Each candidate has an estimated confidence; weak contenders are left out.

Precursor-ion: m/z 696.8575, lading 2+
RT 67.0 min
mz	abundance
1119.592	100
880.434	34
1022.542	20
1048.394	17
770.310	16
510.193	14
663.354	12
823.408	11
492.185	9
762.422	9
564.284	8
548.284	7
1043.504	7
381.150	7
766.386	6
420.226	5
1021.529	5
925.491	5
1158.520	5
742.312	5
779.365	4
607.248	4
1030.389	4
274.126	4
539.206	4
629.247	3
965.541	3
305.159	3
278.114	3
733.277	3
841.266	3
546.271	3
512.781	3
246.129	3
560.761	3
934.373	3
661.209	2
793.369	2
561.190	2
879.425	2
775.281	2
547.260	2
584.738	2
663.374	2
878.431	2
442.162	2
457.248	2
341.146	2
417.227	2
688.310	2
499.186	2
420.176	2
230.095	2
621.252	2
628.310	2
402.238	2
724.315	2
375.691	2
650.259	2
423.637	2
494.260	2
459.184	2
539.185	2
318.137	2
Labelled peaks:
246.129 a2
274.126 b2
417.227 y4
547.260 y5-NH3
564.284 y5
663.354 y6
762.422 y7
925.491 y8
1022.542 y9
1119.592 y10
Assignment: C(+57.02)LPPYVVFGNAR (prob. 0.99)
PTMs: carbamidomethylation on C1
Calculated mass: 1391.7020 Da
Error: -1.1 ppm
Share of listed intensity explained: 40%
Bond coverage: 7 of 11
Protein: Beta-2-glycoprotein 1 (LOC116043044, A0A8D0CXC1)
Protein positions: 180-191

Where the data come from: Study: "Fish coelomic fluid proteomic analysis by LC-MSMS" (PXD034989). Protein cleavage by trypsin. The measurements were made on timsTOF Pro.